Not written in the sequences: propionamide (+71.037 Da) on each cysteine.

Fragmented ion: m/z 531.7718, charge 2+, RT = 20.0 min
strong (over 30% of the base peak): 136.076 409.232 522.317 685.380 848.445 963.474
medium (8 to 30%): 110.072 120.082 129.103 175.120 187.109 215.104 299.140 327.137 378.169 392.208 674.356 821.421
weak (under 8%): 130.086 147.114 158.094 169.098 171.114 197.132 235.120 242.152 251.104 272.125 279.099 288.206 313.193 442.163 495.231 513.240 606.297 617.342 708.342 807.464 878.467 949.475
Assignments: 110.072 -> imm. H | 136.076 -> imm. Y | 158.094 -> y(1)-NH3 | 175.120 -> y(1) | 187.109 -> a(2) | 215.104 -> b(2) | 235.120 -> internal PH | 251.104 -> internal DY-CO | 279.099 -> internal DY | 299.140 -> internal YY-CO | 327.137 -> internal YY | 378.169 -> b(3) | 392.208 -> y(3)-NH3 | 409.232 -> y(3) | 442.163 -> internal DYY | 522.317 -> y(4) | 685.380 -> y(5) | 848.445 -> y(6) | 963.474 -> y(7)
Putative peptide: VDYYIPHR [0.90]
Mods: none
Error: -0.4 ppm
Intensity explained: 78%
Cleavages seen: 6 of 7
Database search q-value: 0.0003

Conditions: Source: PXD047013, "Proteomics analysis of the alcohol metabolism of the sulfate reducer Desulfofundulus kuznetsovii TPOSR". The sample is from Desulfofundulus sp. TPOSR. Experimental condition: strain: TPOSR (DSM 110707); genome: GCF_011393055.1; material: cells; treatment: lactate (20 mM) as electron donor; time: mid-exponential phase. Cleaved with trypsin. The instrument in this experiment was Orbitrap Exploris 480; ions were fragmented by HCD.